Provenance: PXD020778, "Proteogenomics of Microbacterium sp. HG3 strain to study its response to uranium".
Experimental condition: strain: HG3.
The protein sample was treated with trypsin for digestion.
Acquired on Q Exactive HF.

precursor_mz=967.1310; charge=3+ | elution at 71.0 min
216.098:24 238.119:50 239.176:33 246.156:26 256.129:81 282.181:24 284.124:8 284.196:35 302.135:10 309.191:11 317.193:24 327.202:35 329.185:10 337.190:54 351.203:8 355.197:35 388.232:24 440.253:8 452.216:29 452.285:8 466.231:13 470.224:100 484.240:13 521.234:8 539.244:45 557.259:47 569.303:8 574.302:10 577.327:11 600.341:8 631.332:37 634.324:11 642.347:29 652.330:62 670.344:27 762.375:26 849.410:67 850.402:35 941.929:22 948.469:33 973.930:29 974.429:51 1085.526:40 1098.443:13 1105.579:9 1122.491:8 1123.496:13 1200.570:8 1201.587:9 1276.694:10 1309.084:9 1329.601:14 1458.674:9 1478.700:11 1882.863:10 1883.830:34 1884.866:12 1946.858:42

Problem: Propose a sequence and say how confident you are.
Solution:
1. LAVPASVDSIPSSAM[+15.9949]QEDHVSMGWAAAR (confidence 99%)

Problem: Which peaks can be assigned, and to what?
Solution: internal PASVD = 470.224 | internal PAS = 256.129 | y8 = 849.410 | y18^2+i = 974.429 | internal PAS-H2O = 238.119 | internal PASVDS = 557.259 | y18 = 1946.858 | y10 = 1085.526 | y6 = 631.332 | internal VPAS = 355.197 | b3 = 284.196 | y9 = 948.469 | y18^2 = 973.930 | y7 = 762.375 | y2 = 246.156 | y4 = 388.232 | y3 = 317.193 | y18-CH4SO^2 = 941.929 | y12 = 1329.601 | y9-NH3^2 = 466.231 | y18-CH4SO = 1882.863 | internal SVD = 302.135 | y5 = 574.302 | y11 = 1200.570 | y21-H2O^2 = 1122.491 | internal SVD-H2O = 284.124 | b5 = 452.285

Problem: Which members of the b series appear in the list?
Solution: b3 and b5.

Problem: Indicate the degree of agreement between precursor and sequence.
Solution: Error +2.5 ppm vs. calculated m/z 967.1286.